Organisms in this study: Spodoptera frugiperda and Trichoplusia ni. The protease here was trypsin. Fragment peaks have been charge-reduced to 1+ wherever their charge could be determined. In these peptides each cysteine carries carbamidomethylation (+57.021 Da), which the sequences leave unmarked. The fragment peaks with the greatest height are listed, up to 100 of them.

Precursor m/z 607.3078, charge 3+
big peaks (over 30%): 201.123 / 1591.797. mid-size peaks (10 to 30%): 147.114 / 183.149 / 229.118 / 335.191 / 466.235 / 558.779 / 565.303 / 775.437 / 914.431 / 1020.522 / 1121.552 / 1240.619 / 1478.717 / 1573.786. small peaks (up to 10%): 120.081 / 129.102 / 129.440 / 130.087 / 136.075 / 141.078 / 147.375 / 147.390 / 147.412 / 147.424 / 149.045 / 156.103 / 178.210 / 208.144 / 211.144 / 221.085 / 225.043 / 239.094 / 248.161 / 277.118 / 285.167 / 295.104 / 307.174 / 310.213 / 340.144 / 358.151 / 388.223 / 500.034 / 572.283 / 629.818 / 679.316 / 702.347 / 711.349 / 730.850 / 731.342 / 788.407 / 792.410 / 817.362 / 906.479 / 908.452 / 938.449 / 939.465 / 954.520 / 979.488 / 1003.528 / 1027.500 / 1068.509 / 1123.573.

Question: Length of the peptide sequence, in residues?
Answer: The peptide has 16 residues.

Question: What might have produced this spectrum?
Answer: DILGYHTNMPIVMSTK (0.99)

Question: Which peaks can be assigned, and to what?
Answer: 147.114 is y1 +K, 248.161 is y2 +T, 335.191 is y3 +S, 466.235 is y4 +M, 565.303 is y5 +V, 775.437 is y7 +PI, 388.223 is y7++, 906.479 is y8 +M, 1020.522 is y9 +N, 629.818 is y11++ +HT, 711.349 is y12++ +Y, 1478.717 is y13 +G, 1591.797 is y14 +L, 229.118 is b2 +DI, 914.431 is b8, 129.102 is y1-H2O, 130.087 is y1-NH3, 1240.619 is y11-H2O, 702.347 is y12-H2O++, 730.850 is y13-H2O++, 731.342 is y13-NH3++, 1573.786 is y14-H2O, 201.123 is a2, 183.149 is int. PI-CO, 211.144 is int. PI, 310.213 is int. PIV, 358.151 is int. GYH, 136.075 is Imm-Y

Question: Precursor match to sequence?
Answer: m/z calculated: 607.3076. Resulting error: +0.4 ppm.

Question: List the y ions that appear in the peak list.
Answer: y1, y2, y3, y4, y5, y7, y8, y9, y11, y12, y13 and y14.

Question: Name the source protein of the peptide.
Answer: LOW QUALITY PROTEIN: juvenile hormone epoxide hydrolase-like (LOC113501465, A0A7E5WCH2, Trichoplusia ni), residues 496 to 511.

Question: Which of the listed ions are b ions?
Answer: b2 and b8.